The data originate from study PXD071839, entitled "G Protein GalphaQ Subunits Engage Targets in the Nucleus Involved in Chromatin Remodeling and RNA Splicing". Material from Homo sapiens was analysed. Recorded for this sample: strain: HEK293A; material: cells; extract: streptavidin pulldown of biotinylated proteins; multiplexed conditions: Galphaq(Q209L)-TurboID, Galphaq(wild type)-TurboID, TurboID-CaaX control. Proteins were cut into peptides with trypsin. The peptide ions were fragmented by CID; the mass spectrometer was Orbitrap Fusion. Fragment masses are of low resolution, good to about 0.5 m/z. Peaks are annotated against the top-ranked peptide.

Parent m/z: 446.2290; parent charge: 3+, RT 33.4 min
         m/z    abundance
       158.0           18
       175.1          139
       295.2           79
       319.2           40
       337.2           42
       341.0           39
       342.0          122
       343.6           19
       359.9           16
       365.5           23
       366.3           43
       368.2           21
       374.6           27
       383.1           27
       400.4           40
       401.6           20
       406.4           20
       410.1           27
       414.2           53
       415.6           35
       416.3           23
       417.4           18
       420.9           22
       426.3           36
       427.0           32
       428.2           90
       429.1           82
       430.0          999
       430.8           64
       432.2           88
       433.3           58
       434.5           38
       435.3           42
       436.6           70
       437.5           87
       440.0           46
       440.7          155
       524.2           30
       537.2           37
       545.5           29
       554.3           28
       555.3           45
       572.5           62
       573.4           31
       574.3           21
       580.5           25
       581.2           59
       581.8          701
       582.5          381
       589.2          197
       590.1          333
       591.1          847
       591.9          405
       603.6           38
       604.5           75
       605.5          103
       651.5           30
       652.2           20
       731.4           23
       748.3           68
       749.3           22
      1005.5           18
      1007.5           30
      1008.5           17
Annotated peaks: 175.1 [y1], 537.2 [y4], 748.3 [y6], 374.6 [y6 2+], 589.2 [b2], 524.2 [b6 2+], 581.8 [b7 2+], 432.2 [y3-H2O], 749.3 [y6 isotope]
Sequence: [+304.2071]-QRPNSC[+57.0215]DR
Confidence in the match: 99%
Chemical formula: C46[13C]7H90N18[15N]2O18S | Calculated mass: 1335.6638 Da | Precursor mass error: +1.0 ppm | Explained intensity: 20% | Source protein: Late cornified envelope protein 3D (LCE3D, Q9BYE3) | Position in protein: 66-73 | Precursor neutral mass: 1335.665 Da